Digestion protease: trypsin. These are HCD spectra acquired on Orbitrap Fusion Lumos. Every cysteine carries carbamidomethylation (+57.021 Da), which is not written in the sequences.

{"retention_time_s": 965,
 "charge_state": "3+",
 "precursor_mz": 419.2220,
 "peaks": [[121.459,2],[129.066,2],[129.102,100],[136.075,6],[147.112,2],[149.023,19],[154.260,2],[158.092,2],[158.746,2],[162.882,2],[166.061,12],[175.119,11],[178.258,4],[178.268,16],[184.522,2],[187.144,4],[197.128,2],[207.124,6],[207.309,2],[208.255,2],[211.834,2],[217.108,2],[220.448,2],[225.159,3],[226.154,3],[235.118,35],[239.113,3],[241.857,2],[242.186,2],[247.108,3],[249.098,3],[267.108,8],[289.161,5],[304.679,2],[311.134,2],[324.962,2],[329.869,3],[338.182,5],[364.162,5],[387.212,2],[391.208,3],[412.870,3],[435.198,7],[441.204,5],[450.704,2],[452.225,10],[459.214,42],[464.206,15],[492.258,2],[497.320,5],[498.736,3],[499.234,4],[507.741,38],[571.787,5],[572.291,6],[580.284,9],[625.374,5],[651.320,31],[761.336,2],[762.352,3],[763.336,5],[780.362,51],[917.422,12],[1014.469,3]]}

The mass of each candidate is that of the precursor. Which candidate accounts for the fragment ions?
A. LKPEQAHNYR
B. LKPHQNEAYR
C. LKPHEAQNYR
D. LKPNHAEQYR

Answer: C, LKPHEAQNYR. Tally of matched b and y ions: 9 for A, 9 for B, 12 for C and 8 for D.

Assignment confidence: very strong
Peak labels:
175.119,y(1) +R
338.182,y(2) +Y
452.225,y(3) +N
580.284,y(4) +Q
651.320,y(5) +A
780.362,y(6) +E
917.422,y(7) +H
459.214,y(7) 2+
1014.469,y(8) +P
507.741,y(8) 2+
571.787,y(9) 2+ +K
242.186,b(2) +LK
158.092,y(1)-NH3
435.198,y(3)-NH3
762.352,y(6)-H2O
763.336,y(6)-NH3
450.704,y(7)-NH3 2+
498.736,y(8)-H2O 2+
225.159,b(2)-NH3
207.124,int(PH-CO)
226.154,int(KP)
235.118,int(PH)
239.113,int(HE-CO)
249.098,int(HE-H2O)
267.108,int(HE)
364.162,int(PHE)
492.258,int(KPHE)
136.075,imm. Y
499.234,y(8)-H2O 2+ iso1
572.291,y(9) 2+ iso1